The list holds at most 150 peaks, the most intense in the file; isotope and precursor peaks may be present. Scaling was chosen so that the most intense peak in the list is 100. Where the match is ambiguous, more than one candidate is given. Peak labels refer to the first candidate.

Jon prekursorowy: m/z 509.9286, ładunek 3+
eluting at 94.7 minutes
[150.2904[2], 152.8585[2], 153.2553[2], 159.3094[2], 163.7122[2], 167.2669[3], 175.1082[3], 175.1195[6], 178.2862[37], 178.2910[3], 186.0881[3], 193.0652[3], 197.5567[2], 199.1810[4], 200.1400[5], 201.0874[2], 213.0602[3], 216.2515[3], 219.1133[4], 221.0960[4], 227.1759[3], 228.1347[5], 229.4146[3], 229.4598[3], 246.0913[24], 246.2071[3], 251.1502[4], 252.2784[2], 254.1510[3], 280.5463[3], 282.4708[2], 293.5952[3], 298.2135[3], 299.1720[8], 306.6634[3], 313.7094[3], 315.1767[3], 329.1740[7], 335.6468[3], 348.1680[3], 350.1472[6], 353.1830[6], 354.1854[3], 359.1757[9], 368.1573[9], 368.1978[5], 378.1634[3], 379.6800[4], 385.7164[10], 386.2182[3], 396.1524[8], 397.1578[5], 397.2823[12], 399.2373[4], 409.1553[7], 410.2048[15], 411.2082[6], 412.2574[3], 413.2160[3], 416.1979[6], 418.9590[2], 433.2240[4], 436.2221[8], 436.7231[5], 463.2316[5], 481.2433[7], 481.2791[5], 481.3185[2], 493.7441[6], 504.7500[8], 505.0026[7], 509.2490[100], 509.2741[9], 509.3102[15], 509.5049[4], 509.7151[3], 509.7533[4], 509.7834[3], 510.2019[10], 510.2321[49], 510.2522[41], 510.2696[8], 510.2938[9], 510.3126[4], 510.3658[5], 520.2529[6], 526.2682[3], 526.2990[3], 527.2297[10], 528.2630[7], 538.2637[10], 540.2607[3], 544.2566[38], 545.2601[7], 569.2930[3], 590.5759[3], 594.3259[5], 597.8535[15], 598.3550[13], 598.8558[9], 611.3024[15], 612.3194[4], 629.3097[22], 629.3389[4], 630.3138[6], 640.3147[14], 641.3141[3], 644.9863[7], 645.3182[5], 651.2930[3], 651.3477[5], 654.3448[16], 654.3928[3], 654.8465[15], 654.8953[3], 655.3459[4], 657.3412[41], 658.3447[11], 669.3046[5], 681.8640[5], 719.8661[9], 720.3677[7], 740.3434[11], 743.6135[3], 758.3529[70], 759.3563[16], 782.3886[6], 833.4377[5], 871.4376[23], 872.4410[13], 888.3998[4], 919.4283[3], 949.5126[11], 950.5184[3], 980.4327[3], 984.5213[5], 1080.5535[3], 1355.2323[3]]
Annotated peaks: 221.0960 y2; 528.2630 y5; 629.3097 y6; 758.3529 y7; 379.6800 y7²⁺; 871.4376 y8; 436.2221 y8²⁺; 984.5213 y9; 246.0913 b2; 359.1757 b3; 416.1979 b4; 544.2566 b5; 657.3412 b6; 569.2930 b10²⁺; 654.3448 b12²⁺; 719.8661 b13²⁺; 611.3024 y6-H2O; 740.3434 y7-H2O; 527.2297 b5-NH3; 640.3147 b6-NH3; 186.0881 GQ internal; 199.1810 IL-CO internal; 200.1400 NI-CO internal; 227.1759 IL internal; 228.1347 NI internal; 251.1502 HL internal; 299.1720 IGQ internal; 350.1472 ETH-H2O internal; 368.1573 ETH internal; 412.2574 IGQI internal; 413.2160 NIGQ internal; 481.2433 LETH internal; 436.7231 y8²⁺ isotope; 545.2601 b5 isotope; 630.3138 y6 isotope; 641.3141 b6-NH3 isotope; 654.8465 b12²⁺ isotope; 655.3459 b12²⁺ 2nd isotope; 658.3447 b6 isotope; 720.3677 b13²⁺ isotope; 759.3563 y7 isotope; 872.4410 y8 isotope
Candidate: MNIGQILETHLGMA
Confidence: almost certain, 99%
Other possibilities: n/a
Modifications: none
Formula: C65H110N18O20S2
Error: +3.6 ppm
Cleavages seen: 11 of 13
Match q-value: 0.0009
From protein: DNA-directed RNA polymerase subunit beta (rpoB, P0A8V4)
Position in protein: 1107-1120
Termini: one end was not made by the enzyme
Residues whose order the peaks leave open: M1-N2, L11-G12

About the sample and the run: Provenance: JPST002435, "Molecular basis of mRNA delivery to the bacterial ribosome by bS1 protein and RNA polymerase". The sample derives from Escherichia coli. The sample: fraction: peptide SEC fraction 10. Enzyme: trypsin. Data were collected with HCD fragmentation on Orbitrap Fusion Lumos.